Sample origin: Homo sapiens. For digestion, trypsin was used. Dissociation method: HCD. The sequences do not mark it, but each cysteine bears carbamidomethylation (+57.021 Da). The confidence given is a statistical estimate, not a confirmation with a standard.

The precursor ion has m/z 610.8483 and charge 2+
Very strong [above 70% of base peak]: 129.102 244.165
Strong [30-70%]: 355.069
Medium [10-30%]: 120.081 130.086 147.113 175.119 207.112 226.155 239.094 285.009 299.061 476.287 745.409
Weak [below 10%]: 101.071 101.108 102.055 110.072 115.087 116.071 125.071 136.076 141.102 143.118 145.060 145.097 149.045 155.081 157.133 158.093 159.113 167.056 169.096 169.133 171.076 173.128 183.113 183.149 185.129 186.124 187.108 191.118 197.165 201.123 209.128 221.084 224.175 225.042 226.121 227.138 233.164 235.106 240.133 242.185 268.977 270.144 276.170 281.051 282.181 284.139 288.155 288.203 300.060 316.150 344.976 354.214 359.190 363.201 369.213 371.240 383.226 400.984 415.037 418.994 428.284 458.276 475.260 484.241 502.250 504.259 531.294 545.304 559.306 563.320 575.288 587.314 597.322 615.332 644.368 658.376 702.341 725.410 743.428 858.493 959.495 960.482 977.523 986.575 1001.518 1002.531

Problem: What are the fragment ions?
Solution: 129.102 y1-H2O, 244.165 y2, 120.081 imm. F, 207.112 a2, 226.155 y2-H2O, 147.113 y1, 476.287 b4, 745.409 y7, 130.086 y1-NH3, 458.276 b4-H2O, 858.493 y8, 316.150 int TVD, 559.306 y5, 359.190 y3, 101.108 imm. K, 235.106 b2, 563.320 b5, 363.201 b3, 270.144 int SVT-H2O, 288.155 int SVT, 658.376 y6, 986.575 y9, 644.368 b6-H2O, 428.284 int KLSV, 977.523 b9, 545.304 b5-H2O, 227.138 y2-NH3

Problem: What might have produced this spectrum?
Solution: SFKLSVTVDPK
How sure: 99%

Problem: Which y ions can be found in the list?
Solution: y1, y2, y3, y5, y6, y7, y8 and y9.

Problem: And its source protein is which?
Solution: Vigilin (HDLBP, Q00341), residues 1052 to 1062.

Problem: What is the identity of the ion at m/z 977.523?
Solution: m/z 977.523, ion b9, the first 9 residues (SFKLSVTVD), charge 1+.